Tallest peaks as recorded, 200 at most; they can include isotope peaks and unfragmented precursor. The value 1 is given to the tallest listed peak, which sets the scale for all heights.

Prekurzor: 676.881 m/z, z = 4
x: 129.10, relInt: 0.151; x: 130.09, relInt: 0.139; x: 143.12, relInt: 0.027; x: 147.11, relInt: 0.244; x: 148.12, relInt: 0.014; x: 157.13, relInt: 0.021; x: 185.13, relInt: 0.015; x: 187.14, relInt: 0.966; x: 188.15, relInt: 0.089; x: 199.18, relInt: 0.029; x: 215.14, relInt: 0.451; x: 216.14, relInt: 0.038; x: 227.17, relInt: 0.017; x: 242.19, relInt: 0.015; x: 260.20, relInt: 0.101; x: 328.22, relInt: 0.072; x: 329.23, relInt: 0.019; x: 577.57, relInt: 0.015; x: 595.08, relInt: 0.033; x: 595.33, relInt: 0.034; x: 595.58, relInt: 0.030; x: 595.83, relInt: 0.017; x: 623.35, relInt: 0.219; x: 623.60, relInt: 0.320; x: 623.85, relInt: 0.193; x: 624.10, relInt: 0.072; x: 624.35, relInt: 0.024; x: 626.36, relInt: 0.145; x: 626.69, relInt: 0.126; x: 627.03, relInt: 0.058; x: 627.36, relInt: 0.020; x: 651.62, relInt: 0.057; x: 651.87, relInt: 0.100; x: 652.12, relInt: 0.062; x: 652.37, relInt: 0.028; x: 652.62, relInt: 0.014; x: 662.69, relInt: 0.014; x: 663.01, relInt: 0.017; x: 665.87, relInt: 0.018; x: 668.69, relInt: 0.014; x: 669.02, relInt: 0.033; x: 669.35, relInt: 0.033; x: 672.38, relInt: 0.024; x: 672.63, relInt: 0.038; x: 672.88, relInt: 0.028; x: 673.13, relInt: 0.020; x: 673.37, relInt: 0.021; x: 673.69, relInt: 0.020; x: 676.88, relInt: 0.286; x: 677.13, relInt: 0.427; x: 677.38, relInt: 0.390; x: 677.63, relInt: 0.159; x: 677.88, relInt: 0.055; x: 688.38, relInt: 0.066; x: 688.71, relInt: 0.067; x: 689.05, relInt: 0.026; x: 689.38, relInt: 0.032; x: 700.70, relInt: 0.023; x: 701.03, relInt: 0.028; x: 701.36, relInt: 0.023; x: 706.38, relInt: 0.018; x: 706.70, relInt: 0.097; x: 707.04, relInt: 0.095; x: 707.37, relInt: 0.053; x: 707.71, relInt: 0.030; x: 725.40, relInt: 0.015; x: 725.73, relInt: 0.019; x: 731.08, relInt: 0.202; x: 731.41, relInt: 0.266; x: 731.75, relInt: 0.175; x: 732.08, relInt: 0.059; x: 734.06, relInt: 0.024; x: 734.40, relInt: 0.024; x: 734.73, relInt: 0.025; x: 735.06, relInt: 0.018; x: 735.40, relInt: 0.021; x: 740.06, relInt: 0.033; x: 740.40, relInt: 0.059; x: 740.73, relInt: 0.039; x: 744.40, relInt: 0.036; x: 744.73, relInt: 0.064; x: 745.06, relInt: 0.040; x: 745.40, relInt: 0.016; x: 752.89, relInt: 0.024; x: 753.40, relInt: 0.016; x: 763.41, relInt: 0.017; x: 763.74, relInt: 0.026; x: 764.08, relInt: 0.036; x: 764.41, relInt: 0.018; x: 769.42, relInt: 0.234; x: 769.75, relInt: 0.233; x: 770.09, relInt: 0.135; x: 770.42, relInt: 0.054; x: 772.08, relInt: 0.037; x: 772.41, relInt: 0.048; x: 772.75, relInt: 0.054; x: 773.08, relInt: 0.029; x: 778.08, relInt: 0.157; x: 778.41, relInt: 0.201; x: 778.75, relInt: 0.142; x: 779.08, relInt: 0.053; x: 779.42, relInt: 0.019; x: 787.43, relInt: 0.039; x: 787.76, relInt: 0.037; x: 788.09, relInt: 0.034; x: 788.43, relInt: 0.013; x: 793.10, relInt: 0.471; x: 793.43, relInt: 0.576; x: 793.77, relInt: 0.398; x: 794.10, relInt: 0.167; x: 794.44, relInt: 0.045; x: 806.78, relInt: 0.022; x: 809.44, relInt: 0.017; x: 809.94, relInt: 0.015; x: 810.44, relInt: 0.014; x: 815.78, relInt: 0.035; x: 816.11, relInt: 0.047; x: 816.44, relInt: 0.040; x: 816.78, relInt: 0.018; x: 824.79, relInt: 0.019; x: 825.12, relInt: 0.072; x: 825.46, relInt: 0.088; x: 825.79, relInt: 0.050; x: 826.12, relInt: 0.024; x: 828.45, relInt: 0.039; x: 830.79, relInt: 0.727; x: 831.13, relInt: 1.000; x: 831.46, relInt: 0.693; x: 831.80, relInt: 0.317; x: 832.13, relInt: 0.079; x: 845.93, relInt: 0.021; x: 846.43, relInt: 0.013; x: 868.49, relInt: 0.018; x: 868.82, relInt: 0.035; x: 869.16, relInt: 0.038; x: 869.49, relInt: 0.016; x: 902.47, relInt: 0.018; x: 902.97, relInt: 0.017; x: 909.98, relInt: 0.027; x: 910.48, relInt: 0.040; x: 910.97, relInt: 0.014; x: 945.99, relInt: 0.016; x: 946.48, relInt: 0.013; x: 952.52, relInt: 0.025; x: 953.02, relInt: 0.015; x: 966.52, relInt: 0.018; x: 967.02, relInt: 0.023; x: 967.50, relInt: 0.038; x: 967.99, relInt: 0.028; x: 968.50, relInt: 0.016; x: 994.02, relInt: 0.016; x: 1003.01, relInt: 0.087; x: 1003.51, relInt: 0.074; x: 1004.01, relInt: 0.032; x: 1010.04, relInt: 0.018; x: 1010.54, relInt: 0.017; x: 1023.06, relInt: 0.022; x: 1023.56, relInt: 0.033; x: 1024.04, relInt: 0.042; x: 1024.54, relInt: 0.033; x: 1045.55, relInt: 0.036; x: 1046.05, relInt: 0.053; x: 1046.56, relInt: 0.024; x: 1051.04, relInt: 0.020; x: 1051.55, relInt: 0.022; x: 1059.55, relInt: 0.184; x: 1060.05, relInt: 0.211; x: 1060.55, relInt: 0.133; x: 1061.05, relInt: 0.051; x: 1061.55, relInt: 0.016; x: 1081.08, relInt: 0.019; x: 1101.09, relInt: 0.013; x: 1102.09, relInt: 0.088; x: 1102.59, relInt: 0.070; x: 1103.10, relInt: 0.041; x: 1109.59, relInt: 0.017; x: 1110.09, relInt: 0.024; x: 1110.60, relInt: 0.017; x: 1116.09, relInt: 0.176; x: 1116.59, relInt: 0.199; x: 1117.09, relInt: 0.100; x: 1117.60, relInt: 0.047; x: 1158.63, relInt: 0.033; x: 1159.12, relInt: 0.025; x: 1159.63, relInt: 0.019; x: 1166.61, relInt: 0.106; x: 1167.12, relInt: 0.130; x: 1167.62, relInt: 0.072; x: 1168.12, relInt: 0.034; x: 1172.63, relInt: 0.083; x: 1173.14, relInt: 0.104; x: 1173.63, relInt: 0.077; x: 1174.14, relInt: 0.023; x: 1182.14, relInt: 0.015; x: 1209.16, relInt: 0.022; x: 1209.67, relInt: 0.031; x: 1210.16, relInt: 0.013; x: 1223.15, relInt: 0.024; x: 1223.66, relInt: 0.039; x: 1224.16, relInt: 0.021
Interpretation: TLLADKGEIRVGSRYQTEVTNLLK
Probability: 99%
Formula: C118H202N34O38
Monoisotopic mass: 2703.4919 Da
Explained intensity: 74%
Backbone bonds with an ion: 12 of 23
Species: Trichoplusia ni
Observed mass: 2703.495 Da
Residues the ladder does not order: G7-E8, I9-V19
Ion assignments:
y22+++ iso1 831.13
y3++ 187.14
y22+++ 830.79
y22+++ iso2 831.46
y21+++ iso1 793.43
y21+++ 793.10
b2 215.14
p++++ iso1 677.13
y21+++ iso2 793.77
p++++ iso2 677.38
y22++++ iso1 623.60
y22+++ iso3 831.80
p++++ 676.88
y19+++ iso1 731.41
y1 147.11
y20+++ 769.42
y20+++ iso1 769.75
y22++++ 623.35
y19+++ 731.08
b21+++ iso1 778.41
y22++++ iso2 623.85
y19+++ iso2 731.75
y21+++ iso3 794.10
p++++ iso3 677.63
b21+++ 778.08
y1-H2O 129.10
y16+++ 626.36
b21+++ iso2 778.75
y1-NH3 130.09
y20+++ iso2 770.09
b21++ iso1 1167.12
y16+++ iso1 626.69
b21++ 1166.61
y2 260.20
y23++++ iso1 651.87
y22++++ iso3 624.10
b3 328.22
b21++ iso2 1167.62
y18+++ iso1 688.71
y18+++ 688.38
y23++++ iso2 652.12
b20+++ iso1 740.40
y19+++ iso3 732.08
y16+++ iso2 627.03
y23++++ 651.62
y20+++ iso3 770.42
b21+++ iso3 779.08
b22+++ iso1 816.11
b22+++ iso2 816.44
b20+++ iso2 740.73
b8 828.45
b22++ iso1 1223.66
b2 iso1 216.14
p-NH3++++ 672.63
y23+++ iso2 869.16
y23+++ iso1 868.82
b22+++ 815.78
y21++++ iso1 595.33
b21++ iso3 1168.12
y18-NH3++ 1023.56
b20+++ 740.06
y21++++ 595.08
y18+++ iso3 689.38
y21++++ iso2 595.58
internal LL-CO 199.18
y23++++ iso3 652.37
p-NH3++++ iso1 672.88
y18+++ iso2 689.05
p-H2O++++ 672.38
b22++ 1223.15
b20++ iso1 1110.09
y18-H2O++ 1023.06
b22++ iso2 1224.16
internal LA-CO 157.13
p-NH3++++ iso2 673.13
y16+++ iso3 627.36
b3 iso1 329.23
b19+++ 706.38
b22+++ iso3 816.78
y23+++ 868.49
y21++++ iso3 595.83
b20++ 1109.59
b20++ iso2 1110.60
internal LL 227.17
y23+++ iso3 869.49
internal LA 185.13
y2-H2O 242.19
y1 iso1 148.12
b20-NH3++ 1101.09

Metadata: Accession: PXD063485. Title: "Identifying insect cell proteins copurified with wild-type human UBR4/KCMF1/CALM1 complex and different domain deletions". The sample under study is from Trichoplusia ni. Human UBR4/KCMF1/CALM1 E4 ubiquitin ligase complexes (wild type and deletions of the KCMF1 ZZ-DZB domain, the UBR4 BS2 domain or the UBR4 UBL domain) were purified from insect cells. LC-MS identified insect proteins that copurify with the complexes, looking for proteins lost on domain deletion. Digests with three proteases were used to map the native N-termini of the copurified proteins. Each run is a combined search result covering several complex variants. Sample details: strain: High Five cells; material: purified recombinant human UBR4/KCMF1/CALM1 complex with copurified insect proteins; extract: HisTrap affinity and size-exclusion purification. Protease for the digest: trypsin. Fragmentation was carried out by HCD, with Orbitrap Exploris 480 as the instrument.